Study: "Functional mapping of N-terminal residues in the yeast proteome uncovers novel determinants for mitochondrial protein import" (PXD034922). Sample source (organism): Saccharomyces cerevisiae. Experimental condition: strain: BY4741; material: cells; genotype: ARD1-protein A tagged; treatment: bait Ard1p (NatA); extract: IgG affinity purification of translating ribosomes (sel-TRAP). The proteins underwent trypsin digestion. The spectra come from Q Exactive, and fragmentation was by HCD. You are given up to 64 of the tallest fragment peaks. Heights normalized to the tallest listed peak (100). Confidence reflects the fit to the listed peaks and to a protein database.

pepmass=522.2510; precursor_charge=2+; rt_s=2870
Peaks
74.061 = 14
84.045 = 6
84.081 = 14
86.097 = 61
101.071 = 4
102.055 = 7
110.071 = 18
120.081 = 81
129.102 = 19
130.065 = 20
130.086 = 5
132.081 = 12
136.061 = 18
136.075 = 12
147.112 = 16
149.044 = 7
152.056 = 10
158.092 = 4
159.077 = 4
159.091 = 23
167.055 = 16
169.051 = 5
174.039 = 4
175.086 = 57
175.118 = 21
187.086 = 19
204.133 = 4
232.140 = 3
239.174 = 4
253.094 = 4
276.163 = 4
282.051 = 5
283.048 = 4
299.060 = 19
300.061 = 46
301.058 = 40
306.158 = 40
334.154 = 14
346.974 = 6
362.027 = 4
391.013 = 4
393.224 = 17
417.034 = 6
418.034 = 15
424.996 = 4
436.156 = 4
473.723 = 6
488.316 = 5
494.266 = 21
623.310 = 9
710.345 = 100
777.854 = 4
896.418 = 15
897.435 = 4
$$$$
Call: FWSEAFTR (0.99)
Modifications: none
Elemental formula: C50H66N12O13
Error: +0.2 ppm
Intensity explained: 40%
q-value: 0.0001
From protein: DNA primase large subunit (PRI2, P20457)
Protein positions: 375-382
Protein's organism: Saccharomyces cerevisiae
Peak labels: y1 175.118; y2 276.163; y4 494.266; y5 623.310; y6 710.345; y7 896.418; b2 334.154; y1-NH3 158.092; a2 306.158; immonium T 74.061; immonium E-H2O 84.045; immonium E 102.055; immonium F 120.081; immonium W 159.091